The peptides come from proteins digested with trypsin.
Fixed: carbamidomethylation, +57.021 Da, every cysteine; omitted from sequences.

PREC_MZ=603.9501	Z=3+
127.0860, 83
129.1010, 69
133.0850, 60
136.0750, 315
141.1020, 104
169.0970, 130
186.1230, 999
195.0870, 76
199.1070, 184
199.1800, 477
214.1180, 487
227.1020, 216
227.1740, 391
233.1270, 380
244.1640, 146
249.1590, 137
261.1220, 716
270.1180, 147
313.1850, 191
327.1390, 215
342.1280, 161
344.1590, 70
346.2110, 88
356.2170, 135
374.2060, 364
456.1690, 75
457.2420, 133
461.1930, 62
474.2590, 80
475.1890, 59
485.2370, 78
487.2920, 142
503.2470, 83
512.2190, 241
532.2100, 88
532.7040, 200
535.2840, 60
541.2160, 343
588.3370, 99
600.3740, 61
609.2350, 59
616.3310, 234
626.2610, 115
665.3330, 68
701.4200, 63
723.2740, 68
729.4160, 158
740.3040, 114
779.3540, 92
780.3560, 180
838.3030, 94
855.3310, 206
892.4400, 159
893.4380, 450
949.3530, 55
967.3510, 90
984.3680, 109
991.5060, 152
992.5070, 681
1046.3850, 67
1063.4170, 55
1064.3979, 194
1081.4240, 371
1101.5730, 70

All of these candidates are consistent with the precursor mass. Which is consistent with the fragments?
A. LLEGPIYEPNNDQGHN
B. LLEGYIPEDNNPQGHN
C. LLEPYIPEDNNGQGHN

C fits best. Count the b and y ions that match: 4 for A, 4 for B and 13 for C.

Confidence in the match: 99%
Marked peaks:
136.0750 immonium Y
199.1800 a2
227.1740 b2
270.1180 y2
327.1390 y3
342.1280 internal PED
356.2170 b3
374.2060 internal PYI
456.1690 internal PEDN
503.2470 internal LEPY
512.2190 y5
532.2100 y10-H2O++
532.7040 y10-NH3++
541.2160 y10++
588.3370 a5
609.2350 y6-NH3
616.3310 b5
626.2610 y6
701.4200 a6
723.2740 y7-NH3
729.4160 b6
740.3040 y7
838.3030 y8-NH3
855.3310 y8
967.3510 y9-NH3
984.3680 y9
1063.4170 y10-H2O
1064.3979 y10-NH3
1081.4240 y10